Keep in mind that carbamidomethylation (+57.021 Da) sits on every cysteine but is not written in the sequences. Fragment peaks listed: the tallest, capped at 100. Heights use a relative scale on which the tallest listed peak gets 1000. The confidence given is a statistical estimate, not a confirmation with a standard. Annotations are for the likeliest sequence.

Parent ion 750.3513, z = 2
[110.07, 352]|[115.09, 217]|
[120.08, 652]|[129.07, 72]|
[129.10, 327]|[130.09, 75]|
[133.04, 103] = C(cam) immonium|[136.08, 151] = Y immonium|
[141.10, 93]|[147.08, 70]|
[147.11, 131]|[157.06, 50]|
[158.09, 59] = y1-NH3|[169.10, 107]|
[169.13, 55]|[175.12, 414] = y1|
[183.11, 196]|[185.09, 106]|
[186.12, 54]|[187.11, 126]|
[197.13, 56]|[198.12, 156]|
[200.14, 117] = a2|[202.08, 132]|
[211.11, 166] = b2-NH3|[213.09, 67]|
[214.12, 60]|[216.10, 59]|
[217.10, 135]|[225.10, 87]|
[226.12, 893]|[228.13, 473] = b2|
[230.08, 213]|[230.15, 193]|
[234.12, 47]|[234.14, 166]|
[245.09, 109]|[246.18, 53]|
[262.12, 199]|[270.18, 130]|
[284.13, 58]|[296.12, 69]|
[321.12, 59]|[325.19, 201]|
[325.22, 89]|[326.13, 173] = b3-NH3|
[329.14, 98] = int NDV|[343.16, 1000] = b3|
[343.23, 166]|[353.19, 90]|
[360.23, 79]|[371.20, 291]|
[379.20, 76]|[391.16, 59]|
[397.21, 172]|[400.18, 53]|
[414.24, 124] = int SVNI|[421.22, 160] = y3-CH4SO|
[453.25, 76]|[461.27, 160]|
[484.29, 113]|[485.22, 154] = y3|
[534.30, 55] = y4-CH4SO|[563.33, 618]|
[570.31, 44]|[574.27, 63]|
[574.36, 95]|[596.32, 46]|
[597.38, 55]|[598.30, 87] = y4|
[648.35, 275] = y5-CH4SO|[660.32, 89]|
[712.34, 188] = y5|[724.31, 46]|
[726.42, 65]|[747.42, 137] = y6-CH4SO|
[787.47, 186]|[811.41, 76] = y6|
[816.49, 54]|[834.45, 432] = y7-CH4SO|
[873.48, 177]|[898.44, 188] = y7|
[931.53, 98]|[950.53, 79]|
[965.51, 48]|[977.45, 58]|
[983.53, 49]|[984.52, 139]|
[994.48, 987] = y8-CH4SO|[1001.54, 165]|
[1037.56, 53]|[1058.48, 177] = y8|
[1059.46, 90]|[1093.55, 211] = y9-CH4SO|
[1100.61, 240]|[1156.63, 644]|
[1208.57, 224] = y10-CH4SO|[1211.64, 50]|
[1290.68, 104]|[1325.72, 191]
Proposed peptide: LNDVCSVNIYM[Oxidation]R
Probability: 99%
Elemental formula: C62H102N18O21S2
Share of listed intensity explained: 37%
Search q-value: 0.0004
Observed mass: 1498.688 Da
Order not shown by the fragments: L1-N2, Y10-M11

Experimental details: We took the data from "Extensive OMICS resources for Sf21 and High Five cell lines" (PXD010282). The study's record names Spodoptera frugiperda and Trichoplusia ni. Sample conditions: strain: Sf21; material: cells; extract: tryptic peptides, high pH reversed-phase prefractionated; method: MaxQuant Andromeda peak list, HCD FTMS. Peptides were produced with trypsin as the protease. Note that fragments of known charge are reported as if singly charged.